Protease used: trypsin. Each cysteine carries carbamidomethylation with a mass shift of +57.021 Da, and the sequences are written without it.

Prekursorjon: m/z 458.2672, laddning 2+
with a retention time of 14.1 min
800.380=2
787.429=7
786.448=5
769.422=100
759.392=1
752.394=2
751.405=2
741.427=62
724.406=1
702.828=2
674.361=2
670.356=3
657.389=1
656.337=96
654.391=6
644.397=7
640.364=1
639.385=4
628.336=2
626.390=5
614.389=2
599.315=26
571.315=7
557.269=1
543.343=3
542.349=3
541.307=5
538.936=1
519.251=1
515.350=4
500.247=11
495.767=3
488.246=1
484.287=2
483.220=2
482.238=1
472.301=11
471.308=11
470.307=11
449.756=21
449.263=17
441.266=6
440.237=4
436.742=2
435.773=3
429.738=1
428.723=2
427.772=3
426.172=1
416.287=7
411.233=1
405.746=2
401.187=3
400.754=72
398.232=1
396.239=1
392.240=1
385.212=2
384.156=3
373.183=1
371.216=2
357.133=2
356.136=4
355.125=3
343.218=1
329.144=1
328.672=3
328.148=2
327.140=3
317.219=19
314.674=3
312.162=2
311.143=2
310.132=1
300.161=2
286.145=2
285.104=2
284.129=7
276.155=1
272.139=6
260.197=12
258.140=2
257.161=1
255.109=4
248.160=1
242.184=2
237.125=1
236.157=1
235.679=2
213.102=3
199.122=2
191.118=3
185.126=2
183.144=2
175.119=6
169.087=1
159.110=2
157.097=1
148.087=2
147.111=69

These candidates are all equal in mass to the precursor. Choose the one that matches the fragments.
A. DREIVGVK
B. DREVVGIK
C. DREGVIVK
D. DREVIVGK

Answer: B, DREVVGIK. Matches (b and y ions) = 8 for A, 15 for B, 9 for C and 9 for D.

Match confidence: 99%
Labelled peaks:
147.111,y1
157.097,internal VG
242.184,y2-H2O
255.109,b2-NH3
260.197,y2
272.139,b2
300.161,b5²⁺
317.219,y3
328.672,b6²⁺
373.183,a3
384.156,b3-NH3
385.212,b7²⁺
392.240,y7-NH3²⁺
400.754,y7²⁺
416.287,y4
449.263,precursor-H2O²⁺
449.756,precursor-NH3²⁺
482.238,b4-H2O
483.220,b4-NH3
484.287,internal REVV
500.247,b4
515.350,y5
599.315,b5
626.390,y6-H2O
644.397,y6
656.337,b6
741.427,a7
751.405,b7-H2O
752.394,b7-NH3
769.422,b7